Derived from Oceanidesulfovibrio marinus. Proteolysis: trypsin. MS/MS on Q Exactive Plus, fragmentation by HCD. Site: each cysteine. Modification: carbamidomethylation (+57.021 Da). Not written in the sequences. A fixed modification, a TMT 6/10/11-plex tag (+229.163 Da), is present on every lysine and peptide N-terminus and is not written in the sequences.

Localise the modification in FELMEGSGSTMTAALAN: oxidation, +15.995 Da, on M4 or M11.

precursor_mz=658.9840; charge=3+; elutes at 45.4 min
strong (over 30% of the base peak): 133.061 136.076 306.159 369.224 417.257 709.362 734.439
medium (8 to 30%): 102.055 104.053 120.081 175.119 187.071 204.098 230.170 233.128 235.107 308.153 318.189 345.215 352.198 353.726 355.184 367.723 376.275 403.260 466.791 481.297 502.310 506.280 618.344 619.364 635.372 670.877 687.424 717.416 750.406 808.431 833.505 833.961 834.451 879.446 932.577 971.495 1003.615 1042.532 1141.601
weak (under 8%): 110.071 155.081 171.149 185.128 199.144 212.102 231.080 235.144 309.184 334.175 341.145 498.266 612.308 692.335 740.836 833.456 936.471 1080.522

The answer is M11, corresponding to FELMEGSGSTM(ox)TAALAN. Ion evidence (b4 at 750.406, b5 at 879.446 and b6 at 936.471) fits M11, not M4.

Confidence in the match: 99%
Peak labels: y1 = 133.061; y2 = 204.098; b2 = 506.280; b3 = 619.364; b4 = 750.406; b5 = 879.446; b6 = 936.471; b8 = 1080.522; y2-NH3 = 187.071; imm. E = 102.055; imm. M = 104.053; imm. F = 120.081; whole tag = 230.170